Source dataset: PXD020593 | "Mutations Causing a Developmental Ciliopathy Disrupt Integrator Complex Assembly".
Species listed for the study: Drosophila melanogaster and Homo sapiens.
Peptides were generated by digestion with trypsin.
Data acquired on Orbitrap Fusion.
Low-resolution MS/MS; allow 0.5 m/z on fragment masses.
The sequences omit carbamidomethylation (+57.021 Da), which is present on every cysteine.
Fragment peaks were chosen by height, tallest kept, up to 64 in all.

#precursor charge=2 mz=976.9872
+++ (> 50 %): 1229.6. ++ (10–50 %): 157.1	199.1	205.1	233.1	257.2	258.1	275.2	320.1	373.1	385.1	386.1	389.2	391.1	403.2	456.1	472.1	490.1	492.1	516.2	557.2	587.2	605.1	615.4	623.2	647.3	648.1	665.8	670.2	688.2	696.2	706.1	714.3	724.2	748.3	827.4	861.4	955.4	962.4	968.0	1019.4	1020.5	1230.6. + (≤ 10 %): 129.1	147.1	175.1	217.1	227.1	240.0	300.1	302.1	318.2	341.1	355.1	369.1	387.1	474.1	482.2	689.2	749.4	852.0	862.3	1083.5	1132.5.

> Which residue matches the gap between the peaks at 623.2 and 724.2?
The spacing comes out at 101.0. That corresponds to threonine (T), residue mass 101.0.

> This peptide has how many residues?
18 amino acid residues.

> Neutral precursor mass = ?
1951.960 Da, found by subtracting 1.00728 from the m/z and multiplying the difference by 2.

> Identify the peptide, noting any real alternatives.
TMSSTDTPLGTLTMLQQK, secure, 99%

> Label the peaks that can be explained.
129.1 [y1-H2O] | 147.1 [y1] | 205.1 [a2] | 233.1 [b2] | 257.2 [y2-H2O] | 258.1 [y2-NH3] | 275.2 [y2] | 302.1 [b3-H2O] | 320.1 [b3] | 385.1 [y3-H2O] | 386.1 [y3-NH3] | 403.2 [y3] | 490.1 [b5-H2O] | 516.2 [y4] | 605.1 [b6-H2O] | 615.4 [y11 2+] | 623.2 [b6] | 647.3 [y5] | 648.1 [y5 13C] | 665.8 [y12 2+] | 696.2 [a7] | 706.1 [b7-H2O] | 724.2 [b7] | 748.3 [y6] | 749.4 [y6 13C] | 861.4 [y7] | 862.3 [y7 13C] | 962.4 [y8] | 968.0 [prec-H2O 2+] | 1019.4 [y9] | 1020.5 [y9 13C] | 1132.5 [y10] | 1229.6 [y11] | 1230.6 [y11 13C]

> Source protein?
LD23187p (Dmel\CG6686, Q95TU2, Drosophila melanogaster), residues 923 to 940 (not unique: other genes encoding it, 1).

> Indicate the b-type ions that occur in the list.
b2, b3, b6 and b7.

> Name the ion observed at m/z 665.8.
The peak at m/z 665.8 comes from y12 2+, that is, the last 12 residues (TPLGTLTMLQQK), charge 2+.

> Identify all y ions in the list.
y1, y2, y3, y4, y5, y6, y7, y8, y9, y10, y11 and y12.